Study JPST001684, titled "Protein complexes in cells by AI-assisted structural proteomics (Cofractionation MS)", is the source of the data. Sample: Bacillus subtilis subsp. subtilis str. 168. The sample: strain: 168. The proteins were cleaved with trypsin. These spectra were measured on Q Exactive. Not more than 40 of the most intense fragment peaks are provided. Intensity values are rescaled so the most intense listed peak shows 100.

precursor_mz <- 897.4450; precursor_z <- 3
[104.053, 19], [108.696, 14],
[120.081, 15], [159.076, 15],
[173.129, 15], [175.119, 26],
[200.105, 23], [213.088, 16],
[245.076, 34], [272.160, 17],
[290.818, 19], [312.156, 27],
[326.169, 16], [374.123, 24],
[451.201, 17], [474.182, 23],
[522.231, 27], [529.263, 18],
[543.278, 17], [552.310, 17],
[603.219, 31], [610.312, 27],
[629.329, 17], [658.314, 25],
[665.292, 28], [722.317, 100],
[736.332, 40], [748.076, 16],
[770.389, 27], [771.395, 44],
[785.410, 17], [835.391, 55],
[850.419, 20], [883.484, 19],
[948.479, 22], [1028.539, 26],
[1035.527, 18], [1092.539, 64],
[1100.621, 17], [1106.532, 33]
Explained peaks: 722.32 is y6 | 1092.54 is y10 | 835.39 is y7 | 312.16 is b3-H2O | 522.23 is y4 | 175.12 is y1 | 1028.54 is y10-CH4SO | 658.31 is y6-CH4SO | 374.12 is int. DEE | 948.48 is y8 | 104.05 is immonium M | 529.26 is b5 | 1035.53 is y9 | 272.16 is int. SIA | 451.20 is y3
Sequences that fit: {"ESIAQIAAISAADEEVGSLIAEAM(+15.99)ER": 0.90}
PTMs: oxidation on M24; Molecular formula: C112H188N30O44S; Monoisotopic mass: 2689.3116 Da; Mass error: +0.6 ppm; Bond coverage: 9 of 25; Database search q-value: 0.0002; Protein: 60 kDa chaperonin (groEL, R9S5T7); Stretches of unproven order: E1-Q5, I6-V16, A21-E22, M24-E25